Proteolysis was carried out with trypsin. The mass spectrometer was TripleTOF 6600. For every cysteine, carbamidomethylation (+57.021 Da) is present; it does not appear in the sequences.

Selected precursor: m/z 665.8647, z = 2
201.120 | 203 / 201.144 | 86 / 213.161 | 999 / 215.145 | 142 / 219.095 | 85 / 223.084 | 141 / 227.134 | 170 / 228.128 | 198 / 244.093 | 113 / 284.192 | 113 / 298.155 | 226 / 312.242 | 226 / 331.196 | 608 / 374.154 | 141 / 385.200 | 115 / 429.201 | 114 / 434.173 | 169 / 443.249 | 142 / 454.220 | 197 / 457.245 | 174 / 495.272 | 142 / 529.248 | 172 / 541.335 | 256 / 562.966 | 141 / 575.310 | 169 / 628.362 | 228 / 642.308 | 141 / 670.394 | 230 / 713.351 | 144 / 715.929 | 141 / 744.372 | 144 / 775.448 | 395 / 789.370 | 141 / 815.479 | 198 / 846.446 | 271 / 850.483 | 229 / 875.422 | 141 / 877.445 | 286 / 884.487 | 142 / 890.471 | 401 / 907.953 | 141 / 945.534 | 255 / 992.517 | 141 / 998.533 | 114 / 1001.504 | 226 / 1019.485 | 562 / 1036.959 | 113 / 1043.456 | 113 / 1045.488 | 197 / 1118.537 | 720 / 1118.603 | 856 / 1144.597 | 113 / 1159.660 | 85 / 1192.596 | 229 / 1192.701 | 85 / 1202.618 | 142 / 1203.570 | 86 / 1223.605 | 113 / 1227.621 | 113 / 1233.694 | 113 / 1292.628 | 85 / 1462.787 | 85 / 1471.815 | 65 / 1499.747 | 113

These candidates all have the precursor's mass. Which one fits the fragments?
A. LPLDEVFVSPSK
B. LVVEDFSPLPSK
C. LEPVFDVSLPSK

LVVEDFSPLPSK (B). Matched b and y ions per candidate: 1 for A, 8 for B and 1 for C.

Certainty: 99%
Fragment annotation: 331.196 is y3, 541.335 is y5, 628.362 is y6, 775.448 is y7, 890.471 is y8, 1019.485 is y9, 1118.603 is y10, 213.161 is b2, 1001.504 is y9-H2O